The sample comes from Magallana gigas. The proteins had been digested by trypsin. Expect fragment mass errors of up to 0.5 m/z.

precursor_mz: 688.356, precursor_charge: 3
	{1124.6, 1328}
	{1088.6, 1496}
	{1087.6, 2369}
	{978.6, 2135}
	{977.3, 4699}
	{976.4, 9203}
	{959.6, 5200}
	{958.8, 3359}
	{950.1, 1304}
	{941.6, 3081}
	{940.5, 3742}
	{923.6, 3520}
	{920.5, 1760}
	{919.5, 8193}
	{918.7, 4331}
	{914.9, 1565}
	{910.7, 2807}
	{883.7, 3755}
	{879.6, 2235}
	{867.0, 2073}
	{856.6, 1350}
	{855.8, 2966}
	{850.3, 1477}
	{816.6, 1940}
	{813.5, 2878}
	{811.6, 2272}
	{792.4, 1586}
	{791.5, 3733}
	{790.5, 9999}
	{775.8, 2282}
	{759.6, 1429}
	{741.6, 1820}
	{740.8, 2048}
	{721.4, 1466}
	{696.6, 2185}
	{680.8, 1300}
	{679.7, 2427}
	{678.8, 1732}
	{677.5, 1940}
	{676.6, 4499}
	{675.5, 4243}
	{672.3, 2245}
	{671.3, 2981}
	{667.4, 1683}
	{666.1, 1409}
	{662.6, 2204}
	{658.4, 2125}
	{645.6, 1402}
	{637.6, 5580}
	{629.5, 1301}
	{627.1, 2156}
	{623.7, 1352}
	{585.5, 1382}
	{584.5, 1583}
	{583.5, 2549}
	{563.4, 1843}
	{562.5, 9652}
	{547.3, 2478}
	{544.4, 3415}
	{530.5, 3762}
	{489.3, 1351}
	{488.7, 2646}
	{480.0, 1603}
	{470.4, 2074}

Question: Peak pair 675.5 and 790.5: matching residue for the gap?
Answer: The residue mass of aspartate (D) is 115.0, which matches the gap of 115.0.

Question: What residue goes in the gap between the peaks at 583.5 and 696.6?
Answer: A residue mass of 113.1, that of leucine or isoleucine (L/I), matches the observed gap of 113.1.

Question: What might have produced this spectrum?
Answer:
* IIKEVLDEFGEDQDTLAK [99%]

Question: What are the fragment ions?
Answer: 544.4 = b9++ | 547.3 = y5 | 562.5 = y10++ | 583.5 = b5 | 627.1 = y11++ | 637.6 = b11++ | 658.4 = y6-NH3 | 675.5 = y6 | 696.6 = b6 | 790.5 = y7 | 791.5 = y7 iso1 | 811.6 = b7 | 816.6 = b14++ | 867.0 = b15++ | 919.5 = y8 | 920.5 = y8 iso1 | 923.6 = b16++ | 940.5 = b8 | 1087.6 = b9 | 1088.6 = b9 iso1

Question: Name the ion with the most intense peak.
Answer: m/z 790.5 corresponds to y7, i.e. the last 7 residues (DQDTLAK), charge 1+.

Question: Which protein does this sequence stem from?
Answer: Dynamin-like GTPase OPA1, mitochondrial (CGI_10012557, K1QAA1), residues 942 to 959 (shared; other genes: 5).

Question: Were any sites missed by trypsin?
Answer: 1, namely after K3.

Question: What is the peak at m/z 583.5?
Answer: The peak at m/z 583.5 comes from b5, that is, the first 5 residues (IIKEV), charge 1+.